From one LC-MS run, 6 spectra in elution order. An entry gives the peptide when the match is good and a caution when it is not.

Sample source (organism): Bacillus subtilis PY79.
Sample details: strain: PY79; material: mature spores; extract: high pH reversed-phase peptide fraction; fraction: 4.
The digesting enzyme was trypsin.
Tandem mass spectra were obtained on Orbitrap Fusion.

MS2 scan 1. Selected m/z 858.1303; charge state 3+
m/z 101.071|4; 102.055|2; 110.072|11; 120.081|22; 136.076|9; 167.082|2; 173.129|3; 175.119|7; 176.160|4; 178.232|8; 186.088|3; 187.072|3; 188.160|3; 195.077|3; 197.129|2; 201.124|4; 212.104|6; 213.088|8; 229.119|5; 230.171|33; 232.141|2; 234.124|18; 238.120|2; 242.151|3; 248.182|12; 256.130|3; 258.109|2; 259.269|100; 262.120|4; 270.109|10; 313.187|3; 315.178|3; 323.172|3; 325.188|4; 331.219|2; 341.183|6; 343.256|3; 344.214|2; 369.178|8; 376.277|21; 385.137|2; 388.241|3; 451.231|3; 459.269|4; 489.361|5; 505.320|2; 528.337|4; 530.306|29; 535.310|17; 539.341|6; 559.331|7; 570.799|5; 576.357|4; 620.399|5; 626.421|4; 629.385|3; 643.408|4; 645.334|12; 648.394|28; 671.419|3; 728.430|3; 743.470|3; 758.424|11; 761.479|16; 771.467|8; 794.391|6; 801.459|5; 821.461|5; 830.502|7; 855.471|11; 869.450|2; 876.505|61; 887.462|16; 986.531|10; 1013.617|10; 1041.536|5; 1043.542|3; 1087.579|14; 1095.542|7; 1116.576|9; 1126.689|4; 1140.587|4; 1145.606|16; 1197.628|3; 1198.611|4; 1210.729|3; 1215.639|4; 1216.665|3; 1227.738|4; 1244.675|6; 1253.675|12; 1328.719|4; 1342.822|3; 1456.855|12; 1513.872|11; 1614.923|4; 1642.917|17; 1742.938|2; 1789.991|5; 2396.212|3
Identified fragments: y(1) +R at 175.119, y(2) +G at 232.141, y(5) +GGI at 459.269, y(6) +A at 530.306, y(7) +N(deam) at 645.334, y(7) 2+ at 323.172, y(8) +I at 758.424, y(9) +E at 887.462, y(10) +V at 986.531, y(11) +T at 1087.579, y(12) +Q at 1215.639, y(13) +I at 1328.719, b(2) +(tmt)-GT at 388.241, b(3) +F at 535.310, b(4) +I at 648.394, b(5) +I at 761.479, b(6) +D at 876.505, b(9) +PDG at 1145.606, b(10) +V at 1244.675, y(9)-H2O at 869.450, y(12)-H2O at 1197.628, y(12)-NH3 at 1198.611, b(5)-H2O at 743.470, a(4) at 620.399, int AGG at 186.088, int PDG at 270.109, int PDGV at 369.178, int DPDG at 385.137, Imm-Q at 101.071, Imm-E at 102.055, Imm-F at 120.081, whole tag at 230.171
Best hit: (tmt)-GTFIIDPDGVIQTVEIN(deam)AGGIGR, probability 0.99
Precursor error: -2.2 ppm; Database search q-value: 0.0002; Source protein: Alkyl hydroperoxide reductase C (ahpC, P80239); Residues whose order the peaks leave open: G1-T2, P7-G9, G19-I21

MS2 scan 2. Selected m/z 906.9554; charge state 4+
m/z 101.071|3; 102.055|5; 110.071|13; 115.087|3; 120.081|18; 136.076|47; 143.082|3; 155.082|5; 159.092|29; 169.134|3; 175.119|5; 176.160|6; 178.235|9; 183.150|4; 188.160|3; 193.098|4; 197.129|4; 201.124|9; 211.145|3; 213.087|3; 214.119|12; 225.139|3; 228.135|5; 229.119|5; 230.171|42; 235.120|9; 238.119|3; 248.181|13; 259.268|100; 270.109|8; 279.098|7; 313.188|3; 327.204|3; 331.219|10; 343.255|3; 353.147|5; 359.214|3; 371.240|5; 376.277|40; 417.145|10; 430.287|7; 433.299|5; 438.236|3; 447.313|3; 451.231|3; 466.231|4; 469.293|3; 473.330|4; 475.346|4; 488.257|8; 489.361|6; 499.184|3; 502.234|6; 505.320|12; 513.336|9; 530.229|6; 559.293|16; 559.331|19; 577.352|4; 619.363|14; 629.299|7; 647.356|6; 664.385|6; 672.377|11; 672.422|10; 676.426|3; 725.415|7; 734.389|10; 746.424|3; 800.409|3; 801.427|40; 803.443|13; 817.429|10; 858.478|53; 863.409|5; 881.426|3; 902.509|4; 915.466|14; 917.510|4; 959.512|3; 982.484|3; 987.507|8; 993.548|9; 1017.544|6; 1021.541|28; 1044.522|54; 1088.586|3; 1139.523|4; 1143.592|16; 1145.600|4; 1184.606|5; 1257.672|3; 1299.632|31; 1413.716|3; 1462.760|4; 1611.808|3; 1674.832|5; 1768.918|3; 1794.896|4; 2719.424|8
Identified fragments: y(1) +K(tmt) at 376.277, y(2) +E at 505.320, y(3) +N at 619.363, y(4) +N(deam) at 734.389, b(1) +(tmt)-E at 359.214, b(2) +E at 488.257, b(3) +A at 559.293, b(4) +L at 672.377, b(5) +E at 801.427, b(6) +W at 987.507, b(7) +G at 1044.522, b(8) +V at 1143.592, a(1) at 331.219, a(6) at 959.512, int PGD at 270.109, Imm-E at 102.055, Imm-H at 110.071, Imm-F at 120.081, Imm-W at 159.092, whole tag at 230.171
Best hit: (tmt)-EEALEWGVFPGDMIVPHFEFTVMN(deam)NEK(tmt), probability 0.70; alternatively (tmt)-EEALEWGVFPGDMIVPHFEFTVMNNEK(tmt) with an M+1 precursor, probability 0.15
Source protein: M42 family metallopeptidase (J5227_03090, A0A8I2B832)

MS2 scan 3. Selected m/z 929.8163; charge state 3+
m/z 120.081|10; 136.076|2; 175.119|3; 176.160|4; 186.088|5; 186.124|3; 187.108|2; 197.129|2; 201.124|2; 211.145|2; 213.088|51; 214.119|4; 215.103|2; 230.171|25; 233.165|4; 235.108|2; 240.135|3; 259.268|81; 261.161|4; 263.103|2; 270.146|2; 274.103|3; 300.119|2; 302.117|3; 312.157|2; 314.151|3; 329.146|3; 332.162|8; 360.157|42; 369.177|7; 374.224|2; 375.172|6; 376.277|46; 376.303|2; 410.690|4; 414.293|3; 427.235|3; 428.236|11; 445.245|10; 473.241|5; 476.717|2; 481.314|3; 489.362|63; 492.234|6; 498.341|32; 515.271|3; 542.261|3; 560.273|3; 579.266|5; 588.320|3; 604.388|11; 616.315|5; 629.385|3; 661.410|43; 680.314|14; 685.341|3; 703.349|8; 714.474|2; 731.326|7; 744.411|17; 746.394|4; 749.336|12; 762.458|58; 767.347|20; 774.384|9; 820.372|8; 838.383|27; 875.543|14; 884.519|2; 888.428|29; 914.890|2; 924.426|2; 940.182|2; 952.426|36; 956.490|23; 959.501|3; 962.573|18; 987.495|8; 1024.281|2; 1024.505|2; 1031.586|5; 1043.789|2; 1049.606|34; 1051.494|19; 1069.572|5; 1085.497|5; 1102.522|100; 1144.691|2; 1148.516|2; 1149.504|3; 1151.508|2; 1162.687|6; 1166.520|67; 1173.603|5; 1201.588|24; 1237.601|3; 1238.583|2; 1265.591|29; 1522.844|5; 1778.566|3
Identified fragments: y(1) +K(tmt) at 376.277, y(2) +I at 489.362, y(3) +D at 604.388, y(4) +G at 661.410, y(5) +T at 762.458, y(6) +L at 875.543, y(7) +S at 962.573, y(8) +S at 1049.606, y(9) +L at 1162.687, b(2) +(tmt)-M(ox)D at 492.234, b(3) +S at 579.266, b(4) +T at 680.314, b(5) +S at 767.347, b(6) +A at 838.383, b(7) +N at 952.426, b(8) +V at 1051.494, b(9) +D at 1166.520, b(10) +V at 1265.591, y(8)-H2O at 1031.586, b(2)-CH4SO at 428.236, b(3)-CH4SO at 515.271, b(4)-CH4SO at 616.315, b(5)-CH4SO at 703.349, b(5)-H2O at 749.336, b(6)-CH4SO at 774.384, b(6)-H2O at 820.372, b(7)-CH4SO at 888.428, b(8)-CH4SO at 987.495, b(9)-CH4SO at 1102.522, b(9)-H2O at 1148.516, b(9)-NH3 at 1149.504, b(10)-CH4SO at 1201.588, a(7) at 924.426, a(10) at 1237.601, int AN at 186.088, int NV-CO at 186.124, int VD-CO at 187.108, int VP at 197.129, int LS at 201.124, int PD at 213.088, int NV at 214.119, int VD at 215.103, int FL-CO at 233.165, int DF-CO at 235.108, int FL at 261.161, int DF at 263.103, int TGD at 274.103, int DVP at 312.157, int NVD at 329.146, int PDF at 360.157, int PDFL at 473.241, int PDFLS at 560.273, Imm-F at 120.081, whole tag at 230.171
Best hit: (tmt)-M(ox)DSTSANVDVPDFLSSLTGDIK(tmt) with an M+1 precursor, probability 0.99
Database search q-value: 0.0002; Source protein: Glutamyl-tRNA(Gln) amidotransferase subunit A (gatA, O06491); Residues whose order the peaks leave open: M1-D2, P11-F13

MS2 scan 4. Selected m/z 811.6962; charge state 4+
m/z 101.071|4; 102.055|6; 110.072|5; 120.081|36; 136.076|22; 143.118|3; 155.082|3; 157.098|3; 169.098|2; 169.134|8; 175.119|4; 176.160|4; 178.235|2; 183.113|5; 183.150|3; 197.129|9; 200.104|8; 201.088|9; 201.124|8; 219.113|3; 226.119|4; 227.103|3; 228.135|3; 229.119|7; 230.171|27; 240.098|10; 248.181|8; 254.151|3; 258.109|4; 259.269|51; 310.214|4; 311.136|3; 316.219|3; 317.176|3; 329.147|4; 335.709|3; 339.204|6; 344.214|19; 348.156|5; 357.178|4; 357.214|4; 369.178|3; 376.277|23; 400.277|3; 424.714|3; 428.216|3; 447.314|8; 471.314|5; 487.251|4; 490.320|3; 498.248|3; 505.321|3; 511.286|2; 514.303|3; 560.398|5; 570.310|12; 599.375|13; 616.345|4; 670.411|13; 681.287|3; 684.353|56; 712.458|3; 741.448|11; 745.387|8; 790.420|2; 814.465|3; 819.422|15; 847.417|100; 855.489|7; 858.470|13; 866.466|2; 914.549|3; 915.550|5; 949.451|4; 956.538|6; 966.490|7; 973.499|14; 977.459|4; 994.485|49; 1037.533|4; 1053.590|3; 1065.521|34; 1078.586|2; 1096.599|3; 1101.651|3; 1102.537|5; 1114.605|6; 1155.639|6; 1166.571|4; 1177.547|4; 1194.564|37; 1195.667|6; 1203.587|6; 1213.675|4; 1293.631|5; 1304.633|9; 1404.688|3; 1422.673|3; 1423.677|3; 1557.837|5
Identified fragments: y(1) +R at 175.119, y(5) at 616.345, y(6) +E at 745.387, y(7) +I at 858.470, y(8) +N(deam) at 973.499, y(8) 2+ at 487.251, y(9) +E at 1102.537, y(10) +T at 1203.587, y(11) +T at 1304.633, b(2) +(tmt)-GI at 400.277, b(3) +A at 471.314, b(4) +Q at 599.375, b(5) +A at 670.411, b(6) +A at 741.448, b(7) +N at 855.489, b(8) +T at 956.538, b(10) +TG at 1114.605, b(11) +V at 1213.675, b(10)-H2O at 1096.599, b(11)-H2O at 1195.667, Imm-Q at 101.071, Imm-E at 102.055, Imm-F at 120.081, whole tag at 230.171
Best hit: (tmt)-GIAQAANTTGVPVIFGIVTTEN(deam)IEQAIER with an M+1 precursor, probability 0.90
Source protein: 6,7-dimethyl-8-ribityllumazine synthase (ribH, P11998); Residues whose order the peaks leave open: G1-I2, T9-G10, P12-V18, Q25-E28

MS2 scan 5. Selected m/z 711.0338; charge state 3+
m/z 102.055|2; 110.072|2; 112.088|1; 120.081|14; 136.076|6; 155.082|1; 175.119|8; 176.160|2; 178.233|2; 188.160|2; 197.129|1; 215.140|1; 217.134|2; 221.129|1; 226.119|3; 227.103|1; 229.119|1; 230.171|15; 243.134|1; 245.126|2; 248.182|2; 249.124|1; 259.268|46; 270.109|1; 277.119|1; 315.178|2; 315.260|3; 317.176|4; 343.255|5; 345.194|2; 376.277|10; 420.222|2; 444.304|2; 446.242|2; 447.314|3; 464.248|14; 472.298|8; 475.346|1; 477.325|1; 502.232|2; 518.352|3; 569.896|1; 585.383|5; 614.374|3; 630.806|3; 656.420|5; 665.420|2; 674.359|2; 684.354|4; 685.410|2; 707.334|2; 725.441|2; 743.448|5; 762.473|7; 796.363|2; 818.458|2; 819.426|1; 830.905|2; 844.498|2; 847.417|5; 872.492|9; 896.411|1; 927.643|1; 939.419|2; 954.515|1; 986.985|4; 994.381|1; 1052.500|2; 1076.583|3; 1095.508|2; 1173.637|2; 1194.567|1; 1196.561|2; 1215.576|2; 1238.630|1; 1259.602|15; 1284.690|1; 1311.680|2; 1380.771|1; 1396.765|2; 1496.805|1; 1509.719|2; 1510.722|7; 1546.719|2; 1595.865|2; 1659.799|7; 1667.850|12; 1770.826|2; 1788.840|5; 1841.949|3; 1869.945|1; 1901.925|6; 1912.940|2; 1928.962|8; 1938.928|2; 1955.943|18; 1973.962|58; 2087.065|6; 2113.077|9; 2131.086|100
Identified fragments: none
Best hit: no reliable match

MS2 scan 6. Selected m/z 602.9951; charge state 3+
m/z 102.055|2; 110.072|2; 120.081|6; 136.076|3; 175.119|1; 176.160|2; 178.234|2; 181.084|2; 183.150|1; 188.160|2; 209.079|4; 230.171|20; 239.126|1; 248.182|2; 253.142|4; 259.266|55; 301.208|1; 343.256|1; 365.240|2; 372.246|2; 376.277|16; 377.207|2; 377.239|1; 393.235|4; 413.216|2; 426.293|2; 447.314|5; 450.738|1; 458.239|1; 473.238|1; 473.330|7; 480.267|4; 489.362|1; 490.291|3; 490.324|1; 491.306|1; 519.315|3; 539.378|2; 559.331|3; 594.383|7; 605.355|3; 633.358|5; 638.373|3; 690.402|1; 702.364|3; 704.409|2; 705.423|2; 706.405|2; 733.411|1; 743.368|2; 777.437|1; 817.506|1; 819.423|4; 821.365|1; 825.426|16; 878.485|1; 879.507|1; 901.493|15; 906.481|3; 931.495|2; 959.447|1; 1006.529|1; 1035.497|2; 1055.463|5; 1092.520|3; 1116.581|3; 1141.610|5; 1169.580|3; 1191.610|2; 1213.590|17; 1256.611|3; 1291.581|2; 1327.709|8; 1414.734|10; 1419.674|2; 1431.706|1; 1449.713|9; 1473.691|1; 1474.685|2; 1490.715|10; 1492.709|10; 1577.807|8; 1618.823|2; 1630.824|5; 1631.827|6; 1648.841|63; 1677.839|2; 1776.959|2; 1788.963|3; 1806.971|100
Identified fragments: y(1) +K(tmt) at 376.277, y(2) +A at 447.314, y(3) +F at 594.383, y(6) +LGD(na) at 901.493, y(10) at 1327.709, y(11) +S at 1414.734, b(1) +(tmt)-Y at 393.235, b(2) +S at 480.267, b(4) +PI at 690.402, b(5) +S at 777.437, b(6) +E at 906.481, b(9) +LGD(na) at 1213.590, b(11) +FA at 1431.706, a(1) at 365.240, a(6) at 878.485, precursor at 1806.971, Imm-E at 102.055, Imm-F at 120.081, Imm-Y at 136.076, whole tag at 230.171
Best hit: (tmt)-YSPISELGDFAK(tmt) with a sodium ion in place of a proton (+21.982 Da); the site is not settled, probability 0.90
Source protein: Stage V sporulation protein T (spoVT, P37554)